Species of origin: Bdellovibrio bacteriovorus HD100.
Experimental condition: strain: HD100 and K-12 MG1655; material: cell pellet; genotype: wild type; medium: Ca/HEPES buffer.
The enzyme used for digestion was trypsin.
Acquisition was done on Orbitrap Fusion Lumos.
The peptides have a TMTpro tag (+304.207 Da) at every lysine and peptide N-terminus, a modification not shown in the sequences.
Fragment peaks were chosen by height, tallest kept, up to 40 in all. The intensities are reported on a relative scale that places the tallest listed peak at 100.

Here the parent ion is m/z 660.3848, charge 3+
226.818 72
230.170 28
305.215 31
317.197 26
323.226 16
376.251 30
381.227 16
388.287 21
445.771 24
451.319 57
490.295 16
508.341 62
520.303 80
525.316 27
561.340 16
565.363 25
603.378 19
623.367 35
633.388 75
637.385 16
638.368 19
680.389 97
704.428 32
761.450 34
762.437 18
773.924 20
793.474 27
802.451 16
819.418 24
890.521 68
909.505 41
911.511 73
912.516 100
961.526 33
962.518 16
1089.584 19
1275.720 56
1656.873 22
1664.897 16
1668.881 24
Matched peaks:
y(1) +K: 451.319
y(6)++: 525.316
y(8) +PE: 1275.720
y(8)++: 638.368
y(11)++ +NLT: 802.451
b(1) +A: 376.251
b(2) +N: 490.295
b(3) +L: 603.378
b(4) +T: 704.428
b(6)-H2O: 912.516
whole tag: 305.215
Hits:
- ANLTPELEAERK | very high
PTMs: only the fixed ones
Calculated monoisotopic mass: 1978.1344 Da
Precursor mass error: -0.9 ppm
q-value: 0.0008
Source protein: Putative sporulation protein R (Bd0231, Q6MR68)
Residues: 2-13
Protein's organism: Bdellovibrio bacteriovorus
Observed mass: 1978.133 Da
Looks chimeric with: TNLQEAQPLGNGK (3+, m/z 660.04): y(2) 508.341, b(2) 520.303, b(3) 633.388, b(4) 761.450, b(6) 961.526, b(7) 1089.584